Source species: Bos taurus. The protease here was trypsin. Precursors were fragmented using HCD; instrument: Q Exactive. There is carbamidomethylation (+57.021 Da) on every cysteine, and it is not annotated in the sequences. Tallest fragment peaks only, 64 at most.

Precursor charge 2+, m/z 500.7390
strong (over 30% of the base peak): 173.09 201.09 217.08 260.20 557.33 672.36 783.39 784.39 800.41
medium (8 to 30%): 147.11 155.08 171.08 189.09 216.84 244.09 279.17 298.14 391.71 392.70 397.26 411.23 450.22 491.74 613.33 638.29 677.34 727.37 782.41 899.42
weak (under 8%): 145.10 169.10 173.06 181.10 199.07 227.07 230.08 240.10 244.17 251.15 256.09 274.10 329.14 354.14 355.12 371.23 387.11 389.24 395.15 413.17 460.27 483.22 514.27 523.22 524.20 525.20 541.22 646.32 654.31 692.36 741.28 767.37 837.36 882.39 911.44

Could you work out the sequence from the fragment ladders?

The 2+ precursor ion, m/z 500.7390, has neutral mass 999.463 Da.

y-ion ladder, read starting at the C-terminus, from H2O plus a proton (19.018):
y1 147.11: +128.09 = K
y2 260.20: +113.09 = L/I
y3 397.26: +137.06 = H
y5 613.33: +216.07 = a gap, perhaps D + T, or E + S
y6 727.37: +114.04 = N
y7 784.39: +57.02 = G
y8 899.42: +115.03 = D
Remaining mass between the last y ion and MH+: 101.05 = T

b ladder, read from the N-terminal end, beginning with a proton (1.007):
b2 217.08: +216.07 = a gap, perhaps D + T, or E + S
b3 274.10: +57.02 = G
b 741.28: +467.18 = a stretch that the mass alone does not identify
Remaining mass between the last b ion and MH+ - H2O: 241.18 = a gap, perhaps K + L/I

Putting the steps together: TDGN<gap 216.07>HLK. This is not a full sequence. L stands for leucine or isoleucine, which have the same mass.

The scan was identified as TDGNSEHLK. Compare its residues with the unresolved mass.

SE accounts for the 216.07 gap (calc. 216.075).
Total: 999.462 Da calculated, 999.463 Da from the precursor.

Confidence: firm
Matched peaks: 784.39 -> y7, 217.08 -> b2, 260.20 -> y2, 189.09 -> a2, 147.11 -> y1, 613.33 -> y5, 899.42 -> y8, 392.70 -> y7++, 727.37 -> y6, 397.26 -> y3, 491.74 -> p-H2O++, 450.22 -> y8++, 767.37 -> y7-NH3, 882.39 -> y8-NH3, 741.28 -> b7, 256.09 -> b3-H2O, 199.07 -> b2-H2O, 274.10 -> b3, 354.14 -> int SEH